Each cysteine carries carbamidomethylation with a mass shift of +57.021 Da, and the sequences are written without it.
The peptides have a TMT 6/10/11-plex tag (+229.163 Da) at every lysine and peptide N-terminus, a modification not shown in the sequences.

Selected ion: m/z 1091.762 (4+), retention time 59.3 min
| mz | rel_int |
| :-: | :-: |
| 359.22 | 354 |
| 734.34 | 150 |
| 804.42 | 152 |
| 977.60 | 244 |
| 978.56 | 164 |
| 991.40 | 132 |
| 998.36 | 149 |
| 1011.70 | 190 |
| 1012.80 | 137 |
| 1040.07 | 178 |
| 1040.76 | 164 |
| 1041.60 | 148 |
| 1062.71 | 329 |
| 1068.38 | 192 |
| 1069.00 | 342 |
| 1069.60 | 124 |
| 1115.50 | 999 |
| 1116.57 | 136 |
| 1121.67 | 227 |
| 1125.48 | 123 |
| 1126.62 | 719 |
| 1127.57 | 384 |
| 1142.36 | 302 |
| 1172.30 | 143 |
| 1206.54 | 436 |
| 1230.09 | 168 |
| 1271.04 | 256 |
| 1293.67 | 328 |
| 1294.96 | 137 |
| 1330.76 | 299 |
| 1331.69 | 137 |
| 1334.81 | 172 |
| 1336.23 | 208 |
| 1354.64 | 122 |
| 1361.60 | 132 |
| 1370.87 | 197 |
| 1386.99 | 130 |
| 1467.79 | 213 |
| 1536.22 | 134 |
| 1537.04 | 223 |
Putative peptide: M(ox)YTDIQEPMLSAAQEQFGGNPFASLVSNTSSGEGSQPSR
Reliability: very likely, 85%
Alternative assignments: MYTDIQEPM(ox)LSAAQEQFGGNPFASLVSNTSSGEGSQPSR [long shot, 5%]
The peaks do not settle the modification site.
Formula: C182[13C]4H288N49[15N]O67S2; Intensity explained: 50%; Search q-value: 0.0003; Organism: Homo sapiens; Order taken from the database: M1-E7, P8-M9, S11-A13, N20-A23, S24-V26, N28-T29, S30-Q36, P37-R39
Fragment assignments (first sequence):
y3 359.22
b15++ 977.60
y10 991.40
y20++ 1011.70
y21++ 1040.07
y22++ 1069.00
b7 1126.62
b7 13C 1127.57
y23++ 1142.36
b19++ 1172.30
y12 1206.54
y25++ 1271.04
y13 1293.67
y26++ 1334.81
b9 1354.64
b23++ 1386.99
b10 1467.79
b26++ 1536.22

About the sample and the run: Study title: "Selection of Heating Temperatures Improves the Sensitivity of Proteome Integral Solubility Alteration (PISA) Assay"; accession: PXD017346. Organism(s): Homo sapiens. Experimental condition: material: cell line lysate. The digesting enzyme was trypsin. Acquisition: CID on Orbitrap Fusion. Expect fragment mass errors of up to 0.5 m/z.